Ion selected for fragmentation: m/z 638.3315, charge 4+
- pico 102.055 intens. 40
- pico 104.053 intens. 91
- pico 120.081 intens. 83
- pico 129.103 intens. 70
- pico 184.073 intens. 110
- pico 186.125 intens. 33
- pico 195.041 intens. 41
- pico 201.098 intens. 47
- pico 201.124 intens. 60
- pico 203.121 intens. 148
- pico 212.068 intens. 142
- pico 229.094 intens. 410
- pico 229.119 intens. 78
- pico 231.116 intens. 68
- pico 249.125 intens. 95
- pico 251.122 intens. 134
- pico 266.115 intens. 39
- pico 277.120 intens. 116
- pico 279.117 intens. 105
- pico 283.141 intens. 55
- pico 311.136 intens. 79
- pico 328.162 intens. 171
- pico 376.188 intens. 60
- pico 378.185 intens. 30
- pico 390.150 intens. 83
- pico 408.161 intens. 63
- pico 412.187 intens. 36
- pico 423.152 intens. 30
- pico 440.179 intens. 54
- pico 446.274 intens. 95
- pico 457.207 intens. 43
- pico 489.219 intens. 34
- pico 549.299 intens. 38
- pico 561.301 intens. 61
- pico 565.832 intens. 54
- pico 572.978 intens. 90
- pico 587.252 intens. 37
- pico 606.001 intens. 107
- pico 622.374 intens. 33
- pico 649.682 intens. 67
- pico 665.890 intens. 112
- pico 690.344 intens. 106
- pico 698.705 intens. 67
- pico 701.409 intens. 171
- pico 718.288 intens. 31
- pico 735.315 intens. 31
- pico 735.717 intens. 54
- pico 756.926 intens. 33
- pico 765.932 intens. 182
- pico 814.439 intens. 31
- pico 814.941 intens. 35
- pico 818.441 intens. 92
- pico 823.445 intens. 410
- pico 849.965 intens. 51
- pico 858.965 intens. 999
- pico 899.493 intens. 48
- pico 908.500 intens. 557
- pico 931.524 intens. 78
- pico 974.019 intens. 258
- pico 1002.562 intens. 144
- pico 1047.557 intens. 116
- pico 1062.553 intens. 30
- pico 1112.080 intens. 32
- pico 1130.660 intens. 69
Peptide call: NNVEFMVADEASLKALKEDLASR
Match confidence: confident, 99%
Other contenders: none
PTMs: none
Chemical formula: C109H180N30O38S
Error: +6.8 ppm
Bond coverage: 18 of 22
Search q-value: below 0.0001
Organism: Nitratidesulfovibrio vulgaris
Neutral mass: 2549.297 Da
Residues whose order the peaks leave open: L20-R23
Marked peaks:
imm. E 102.055
imm. M 104.053
imm. F 120.081
a2 201.098
SL internal 201.124
MV-CO internal 203.121
b2-NH3 212.068
b2 229.094
VE internal 229.119
MV internal 231.116
EF-CO internal 249.125
FM-CO internal 251.122
EF internal 277.120
FM internal 279.117
b3-NH3 311.136
b3 328.162
VEF internal 376.188
FMV internal 378.185
EFM-H2O internal 390.150
EFM internal 408.161
b4-NH3 440.179
y4 446.274
b4 457.207
y15³⁺ 549.299
y5 561.301
y10²⁺ 565.832
y16³⁺ 572.978
b5-NH3 587.252
y17³⁺ 606.001
y11²⁺ 622.374
y18³⁺ 649.682
y12²⁺ 665.890
y6 690.344
y19³⁺ 698.705
y13²⁺ 701.409
b6-NH3 718.288
b6 735.315
y14-H2O²⁺ 756.926
y14²⁺ 765.932
y15-H2O²⁺ 814.439
y15-H2O²⁺+i 814.941
y7 818.441
y15²⁺ 823.445
y16-H2O²⁺ 849.965
y16²⁺ 858.965
y17-H2O²⁺ 899.493
y17²⁺ 908.500
y8 931.524
y18²⁺ 974.019
y9 1002.562
y19²⁺ 1047.557
y20²⁺ 1112.080
y10 1130.660

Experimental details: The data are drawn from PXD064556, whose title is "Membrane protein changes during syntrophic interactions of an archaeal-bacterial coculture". The study covers Nitratidesulfovibrio vulgaris str. Hildenborough and Methanococcus maripaludis S2. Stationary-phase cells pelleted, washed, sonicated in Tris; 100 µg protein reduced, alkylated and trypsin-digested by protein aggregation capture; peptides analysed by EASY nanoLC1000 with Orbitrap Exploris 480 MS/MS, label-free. Conditions of this sample: material: whole cells; medium: CCMA medium, anaerobic, 37 °C; time: stationary phase. Protease used: trypsin. The instrument was Orbitrap Exploris 480, and the fragmentation method was HCD.